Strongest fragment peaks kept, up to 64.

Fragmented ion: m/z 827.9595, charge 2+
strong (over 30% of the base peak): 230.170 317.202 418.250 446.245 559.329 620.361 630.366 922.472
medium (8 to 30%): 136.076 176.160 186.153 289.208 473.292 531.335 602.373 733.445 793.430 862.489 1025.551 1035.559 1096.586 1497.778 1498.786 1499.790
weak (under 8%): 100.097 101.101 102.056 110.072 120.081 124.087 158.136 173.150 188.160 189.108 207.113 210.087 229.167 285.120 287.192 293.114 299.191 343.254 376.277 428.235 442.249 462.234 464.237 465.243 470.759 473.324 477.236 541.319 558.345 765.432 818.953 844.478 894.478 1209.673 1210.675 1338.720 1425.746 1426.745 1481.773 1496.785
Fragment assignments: 376.277: y1 +K(+229.16), 473.292: y2 +D(-18.01), 620.361: y3 +F, 733.445: y4 +I, 862.489: y5 +E, 1025.551: y6 +Y, 1096.586: y7 +A, 1209.673: y8 +L, 1338.720: y9 +E, 317.202: b1 +(+229.16)-S, 446.245: b2 +E, 559.329: b3 +L, 630.366: b4 +A, 793.430: b5 +Y, 922.472: b6 +E, 1035.559: b7 +I, 844.478: y5-18, 428.235: b2-18, 541.319: b3-18, 289.208: a1, 418.250: a2, 531.335: a3, 602.373: a4, 765.432: a5, 894.478: a6, 818.953: parent-18^2+, 293.114: int YE, 477.236: int ELAY, 102.056: immonium E, 120.081: immonium F, 136.076: immonium Y, 230.170: tag ion, 1210.675: y8 M+1
Proposed sequence: (+229.16)-SELAYEIFD(-18.01)K(+229.16) (good, 90%)
PTMs: a TMT 6/10/11-plex tag on the N-terminus, dehydration on D9 and a TMT 6/10/11-plex tag on K10
Formula: C72[13C]8H121N13[15N]2O22
Calculated monoisotopic mass: 1653.9020 Da
Error: +1.5 ppm
Cleavages seen: 9 of 9
Protein match: Myomesin 2 (Myom2, Q14BI5)
Taxon: Mus musculus
Precursor neutral mass: 1653.904 Da
Order not shown by the fragments: none

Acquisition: The sample is from Mus musculus. Sample details: strain: C57BL/6 background; material: tibialis anterior muscle; health: mixed: healthy and Duchenne muscular dystrophy models; time: 80 weeks of age; multiplexed genotypes: wild type, mdx, mdx52 (3 mice each); fraction: IEF fraction 47. The enzyme used for digestion was trypsin. The fragmentation method was HCD, and the measurements were made on Q Exactive.